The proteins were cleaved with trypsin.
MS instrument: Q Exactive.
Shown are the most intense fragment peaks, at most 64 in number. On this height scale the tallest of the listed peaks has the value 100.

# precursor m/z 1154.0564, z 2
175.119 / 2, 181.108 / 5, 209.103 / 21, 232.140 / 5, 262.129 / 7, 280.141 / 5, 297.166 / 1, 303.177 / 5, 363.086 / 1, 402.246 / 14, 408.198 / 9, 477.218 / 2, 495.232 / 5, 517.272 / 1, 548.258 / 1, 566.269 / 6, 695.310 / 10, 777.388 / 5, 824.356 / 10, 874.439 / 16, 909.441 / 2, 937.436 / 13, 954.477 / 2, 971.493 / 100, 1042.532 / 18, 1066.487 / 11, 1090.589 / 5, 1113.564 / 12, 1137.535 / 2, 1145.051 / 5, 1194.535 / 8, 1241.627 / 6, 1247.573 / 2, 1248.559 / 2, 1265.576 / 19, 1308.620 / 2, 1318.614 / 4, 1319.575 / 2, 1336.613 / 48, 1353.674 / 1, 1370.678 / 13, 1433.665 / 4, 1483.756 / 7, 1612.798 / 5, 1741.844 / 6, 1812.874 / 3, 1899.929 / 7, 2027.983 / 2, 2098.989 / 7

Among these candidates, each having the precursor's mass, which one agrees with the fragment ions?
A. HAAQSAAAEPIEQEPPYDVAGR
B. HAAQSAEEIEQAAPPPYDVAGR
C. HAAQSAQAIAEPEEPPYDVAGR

Best fit: B
Count the b and y ions that match: 18 for A, 31 for B and 18 for C.

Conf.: 0.99
Fragment ions:
y(9) 971.493
b(13) 1336.613
b(2) 209.103
b(12) 1265.576
y(10) 1042.532
y(8) 874.439
y(4) 402.246
y(13) 1370.678
b(9) 937.436
y(11) 1113.564
b(10) 1066.487
b(8) 824.356
b(7) 695.310
b(4) 408.198
b(11) 1194.535
y(20) 2098.989
b(3)-18 262.129
y(14) 1483.756
y(16) 1741.844
y(12) 1241.627
b(6) 566.269
y(3) 303.177
y(15) 1612.798
precursor-18^2+ 1145.051
y(7) 777.388
a(2) 181.108
y(2) 232.140
b(5) 495.232
b(3) 280.141
b(13)-18 1318.614
b(14) 1433.665
y(17) 1812.874
y(9)-17 954.477
b(13)-17 1319.575
y(1) 175.119
a(9) 909.441
y(19) 2027.983
b(12)-17 1248.559
b(12)-18 1247.573
a(13) 1308.620
b(5)-18 477.218
y(5) 517.272
b(6)-18 548.258